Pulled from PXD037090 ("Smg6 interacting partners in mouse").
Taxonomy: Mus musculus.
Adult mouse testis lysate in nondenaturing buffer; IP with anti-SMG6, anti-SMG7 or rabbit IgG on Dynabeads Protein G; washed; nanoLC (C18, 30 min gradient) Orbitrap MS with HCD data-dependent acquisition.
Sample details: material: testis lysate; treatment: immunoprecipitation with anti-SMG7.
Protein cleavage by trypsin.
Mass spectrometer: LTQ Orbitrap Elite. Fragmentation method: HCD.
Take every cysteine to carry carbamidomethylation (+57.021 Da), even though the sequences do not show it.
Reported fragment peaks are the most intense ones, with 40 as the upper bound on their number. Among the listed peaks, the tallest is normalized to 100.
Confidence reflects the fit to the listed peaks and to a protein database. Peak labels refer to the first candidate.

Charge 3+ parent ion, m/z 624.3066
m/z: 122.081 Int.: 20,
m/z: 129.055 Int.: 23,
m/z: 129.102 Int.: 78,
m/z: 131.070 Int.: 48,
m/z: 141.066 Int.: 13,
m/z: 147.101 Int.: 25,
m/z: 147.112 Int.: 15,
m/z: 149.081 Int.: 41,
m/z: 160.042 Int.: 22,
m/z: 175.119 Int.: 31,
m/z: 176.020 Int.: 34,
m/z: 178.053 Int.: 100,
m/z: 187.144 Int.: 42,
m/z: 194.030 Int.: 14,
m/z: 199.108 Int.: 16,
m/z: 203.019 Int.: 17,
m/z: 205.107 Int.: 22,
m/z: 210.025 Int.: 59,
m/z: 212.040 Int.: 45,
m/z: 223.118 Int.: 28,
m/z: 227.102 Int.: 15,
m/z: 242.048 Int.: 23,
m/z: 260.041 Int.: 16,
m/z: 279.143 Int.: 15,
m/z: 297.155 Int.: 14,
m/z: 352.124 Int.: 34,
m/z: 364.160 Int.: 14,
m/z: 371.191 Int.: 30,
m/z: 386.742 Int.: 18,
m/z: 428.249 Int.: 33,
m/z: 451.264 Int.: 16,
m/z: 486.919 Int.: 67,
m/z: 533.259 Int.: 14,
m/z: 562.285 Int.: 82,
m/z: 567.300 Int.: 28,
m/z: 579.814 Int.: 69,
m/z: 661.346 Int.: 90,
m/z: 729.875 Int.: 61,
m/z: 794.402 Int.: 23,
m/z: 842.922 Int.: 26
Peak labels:
mz,ion
175.119,y(1)
386.742,y(7)^2
451.264,y(8)^2
579.814,y(11)^2
661.346,y(12)^2
729.875,y(13)^2
794.402,y(14)^2
842.922,y(15)^2
562.285,y(15)^3
364.160,PEH internal
ID: ADPEHYGAEEGVATLRR [0.99]
Molecular formula: C79H123N25O28; Precursor mass error: +0.6 ppm; Bond coverage: 8 of 16; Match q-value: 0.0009; Protein: Acrosomal protein KIAA1210 (Kiaa1210, E9Q0C6); Observed mass: 1869.898 Da; Order not fixed by the main ion series: A1-D2, G7-E9, G11-R16